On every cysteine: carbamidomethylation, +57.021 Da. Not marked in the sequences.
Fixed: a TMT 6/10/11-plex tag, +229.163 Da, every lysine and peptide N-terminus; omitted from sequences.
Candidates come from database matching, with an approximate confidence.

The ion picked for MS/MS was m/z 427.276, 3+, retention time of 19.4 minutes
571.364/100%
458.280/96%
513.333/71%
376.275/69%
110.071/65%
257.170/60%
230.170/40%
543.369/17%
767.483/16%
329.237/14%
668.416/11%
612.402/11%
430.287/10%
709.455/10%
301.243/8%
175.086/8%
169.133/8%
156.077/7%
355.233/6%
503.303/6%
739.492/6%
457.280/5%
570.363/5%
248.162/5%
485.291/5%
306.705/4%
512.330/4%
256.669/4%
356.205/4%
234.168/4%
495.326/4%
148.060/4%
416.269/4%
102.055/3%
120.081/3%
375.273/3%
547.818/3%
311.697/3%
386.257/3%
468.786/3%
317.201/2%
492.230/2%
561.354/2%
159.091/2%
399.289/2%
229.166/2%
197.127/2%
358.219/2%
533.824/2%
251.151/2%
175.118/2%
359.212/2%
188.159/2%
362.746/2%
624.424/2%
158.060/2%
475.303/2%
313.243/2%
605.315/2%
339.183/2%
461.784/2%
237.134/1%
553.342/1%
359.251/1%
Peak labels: 376.275 y1 +K, 513.333 y2 +H, 257.170 y2(2+), 612.402 y3 +V, 306.705 y3(2+), 709.455 y4 +P, 355.233 y4(2+), 329.237 b1 +V, 458.280 b2 +E, 571.364 b3 +I, 668.416 b4 +P, 767.483 b5 +V, 359.251 y1-17, 495.326 y2-18, 301.243 a1, 430.287 a2, 543.369 a3, 739.492 a5, 169.133 internal-PV-28, 197.127 internal-PV, 237.134 internal-VH, 102.055 immonium E, 110.071 immonium H, 230.170 tag ion
What it could be:
1. VEIPVHK	99%
Chemical formula: C54[13C]8H104N12[15N]2O14; Explained intensity: 84%; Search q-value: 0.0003; Order not shown by the fragments: none

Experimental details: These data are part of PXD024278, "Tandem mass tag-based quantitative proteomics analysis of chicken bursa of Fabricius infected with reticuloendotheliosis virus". Origin (species): Gallus gallus. Experimental condition: strain: specific-pathogen-free chicken; material: bursa of Fabricius; fraction: 5. Proteins were subjected to digestion with trypsin. The measurements used Q Exactive Plus as the mass spectrometer and HCD for fragmentation.